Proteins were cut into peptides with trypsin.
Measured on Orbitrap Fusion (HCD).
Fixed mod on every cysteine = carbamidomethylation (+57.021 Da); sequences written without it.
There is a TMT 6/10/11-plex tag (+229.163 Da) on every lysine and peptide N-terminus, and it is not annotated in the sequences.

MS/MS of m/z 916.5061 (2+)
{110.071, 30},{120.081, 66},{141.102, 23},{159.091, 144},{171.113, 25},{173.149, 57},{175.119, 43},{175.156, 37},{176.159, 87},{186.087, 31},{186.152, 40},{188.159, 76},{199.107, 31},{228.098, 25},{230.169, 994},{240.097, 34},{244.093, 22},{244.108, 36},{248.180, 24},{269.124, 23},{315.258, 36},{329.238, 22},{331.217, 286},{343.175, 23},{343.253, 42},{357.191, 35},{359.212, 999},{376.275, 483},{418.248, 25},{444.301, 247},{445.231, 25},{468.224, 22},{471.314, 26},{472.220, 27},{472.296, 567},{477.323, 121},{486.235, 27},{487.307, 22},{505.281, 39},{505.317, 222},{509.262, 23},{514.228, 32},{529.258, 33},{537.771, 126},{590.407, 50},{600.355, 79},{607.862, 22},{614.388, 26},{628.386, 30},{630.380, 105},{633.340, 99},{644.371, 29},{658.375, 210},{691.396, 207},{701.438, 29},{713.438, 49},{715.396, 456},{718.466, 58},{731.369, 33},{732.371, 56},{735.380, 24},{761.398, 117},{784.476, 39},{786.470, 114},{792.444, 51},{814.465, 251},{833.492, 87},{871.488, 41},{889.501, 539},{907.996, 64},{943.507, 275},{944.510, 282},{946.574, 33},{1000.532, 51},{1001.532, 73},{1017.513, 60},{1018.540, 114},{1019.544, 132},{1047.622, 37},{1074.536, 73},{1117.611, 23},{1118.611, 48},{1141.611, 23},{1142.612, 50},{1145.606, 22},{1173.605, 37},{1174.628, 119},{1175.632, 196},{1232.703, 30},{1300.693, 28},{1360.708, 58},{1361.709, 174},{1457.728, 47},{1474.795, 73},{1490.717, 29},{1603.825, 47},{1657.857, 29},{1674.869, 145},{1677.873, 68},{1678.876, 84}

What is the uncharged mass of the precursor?
The neutral mass is 1830.998 Da, from (m/z − 1.00728) × 2.

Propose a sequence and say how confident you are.
1. EIWGVEPTWEK, probability 0.99

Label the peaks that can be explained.
ion	m/z
b1	359.21
whole tag	230.17
b2	472.30
y5	889.50
y1	376.28
b4	715.40
a1	331.22
b6 isotope	944.51
b6	943.51
b5	814.47
a2	444.30
y2	505.32
b3	658.38
y3	691.40
imm(W)	159.09
y6 isotope	1019.54
y8	1174.63
y6	1018.54
a5	786.47
a3	630.38
prec-NH3 2+	908.00
y9	1360.71
y4	792.44
y6-H2O	1000.53
y5-H2O	871.49
int WG	244.11
int IWG	357.19
int EPTW	514.23
int PT	199.11
int WGVE	472.22
int PT-CO	171.11
int WGV	343.18
y7	1117.61
b8	1141.61
y2-H2O	487.31

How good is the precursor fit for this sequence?
By calculation the m/z is 916.5034, which means an error of +3.0 ppm.

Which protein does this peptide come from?
Glycogen phosphorylase (Glyp, Q9XTL9), residues 824 to 834.

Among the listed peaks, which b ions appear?
b1, b2, b3, b4, b5, b6 and b8.